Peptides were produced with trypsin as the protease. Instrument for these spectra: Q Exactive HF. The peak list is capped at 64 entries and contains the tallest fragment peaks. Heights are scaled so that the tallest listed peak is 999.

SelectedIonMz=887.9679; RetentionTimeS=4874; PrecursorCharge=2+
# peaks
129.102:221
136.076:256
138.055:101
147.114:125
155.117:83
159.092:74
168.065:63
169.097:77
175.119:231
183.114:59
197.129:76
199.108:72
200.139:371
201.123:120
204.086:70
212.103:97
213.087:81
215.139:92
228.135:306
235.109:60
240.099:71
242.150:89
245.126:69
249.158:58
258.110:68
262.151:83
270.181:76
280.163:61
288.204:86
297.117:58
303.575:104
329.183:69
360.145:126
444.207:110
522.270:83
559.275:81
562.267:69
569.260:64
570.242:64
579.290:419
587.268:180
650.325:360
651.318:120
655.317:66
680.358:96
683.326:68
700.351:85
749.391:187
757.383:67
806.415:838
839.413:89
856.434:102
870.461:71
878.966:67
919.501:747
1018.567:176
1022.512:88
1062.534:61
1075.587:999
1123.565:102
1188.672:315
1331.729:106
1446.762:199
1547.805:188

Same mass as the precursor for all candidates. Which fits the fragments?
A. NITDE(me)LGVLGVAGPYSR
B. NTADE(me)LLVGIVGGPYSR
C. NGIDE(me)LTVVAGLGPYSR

Answer A: NITDE(me)LGVLGVAGPYSR. A count of matched b and y ions gives 21 for A, 5 for B and 9 for C.

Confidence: highly likely, 90%
Assignments: 136.076 = imm. Y; 175.119 = y1; 197.129 = internal IT-H2O; 200.139 = a2; 215.139 = internal IT; 228.135 = b2; 245.126 = y2-NH3; 262.151 = y2; 270.181 = internal LGV; 329.183 = b3; 444.207 = b4; 522.270 = y4; 559.275 = a5; 562.267 = y5-NH3; 569.260 = b5-H2O; 570.242 = b5-NH3; 579.290 = y5; 587.268 = b5; 650.325 = y6; 683.326 = b6-NH3; 700.351 = b6; 749.391 = y7; 757.383 = b7; 806.415 = y8; 839.413 = b8-NH3; 856.434 = b8; 878.966 = precursor-H2O++; 919.501 = y9; 1018.567 = y10; 1075.587 = y11; 1188.672 = y12; 1331.729 = y13; 1446.762 = y14; 1547.805 = y15